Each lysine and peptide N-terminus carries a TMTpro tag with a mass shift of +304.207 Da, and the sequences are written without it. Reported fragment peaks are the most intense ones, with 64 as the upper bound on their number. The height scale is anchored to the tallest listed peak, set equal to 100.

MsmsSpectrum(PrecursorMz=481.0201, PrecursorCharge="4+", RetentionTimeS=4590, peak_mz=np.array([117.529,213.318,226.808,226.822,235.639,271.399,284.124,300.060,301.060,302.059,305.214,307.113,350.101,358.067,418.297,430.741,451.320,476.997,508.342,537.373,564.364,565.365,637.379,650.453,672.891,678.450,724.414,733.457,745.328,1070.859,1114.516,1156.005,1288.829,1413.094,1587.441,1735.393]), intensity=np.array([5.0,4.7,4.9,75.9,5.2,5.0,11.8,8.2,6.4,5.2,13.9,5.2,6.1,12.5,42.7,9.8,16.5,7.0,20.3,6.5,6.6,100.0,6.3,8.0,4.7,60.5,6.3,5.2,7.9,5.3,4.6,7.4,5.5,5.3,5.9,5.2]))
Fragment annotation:
tag ion	305.214
int. DSM(ox)	350.101
b1+	418.297
y1+	451.320
y2+	508.342
a2+	537.373
b2+	565.365
y3+	637.379
a3+	650.453
b3+	678.450
y4+	724.414
Candidate peptides:
1) LFIVDSM(ox)ASEGK [99%]
Molecular formula: C73[13C]14H143N15[15N]4O26S
Intensity explained: 55%
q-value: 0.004
Protein: Large ribosomal subunit protein uL4 (rplD, P61061)
Protein positions: 123-134

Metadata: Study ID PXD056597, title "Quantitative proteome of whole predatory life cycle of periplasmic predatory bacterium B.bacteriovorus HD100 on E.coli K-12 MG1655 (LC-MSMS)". The sample is from Bdellovibrio bacteriovorus HD100. Experimental condition: strain: HD100 and K-12 MG1655; material: cell pellet; genotype: wild type; medium: Ca/HEPES buffer. The digest was prepared with trypsin. Measured on Orbitrap Fusion Lumos.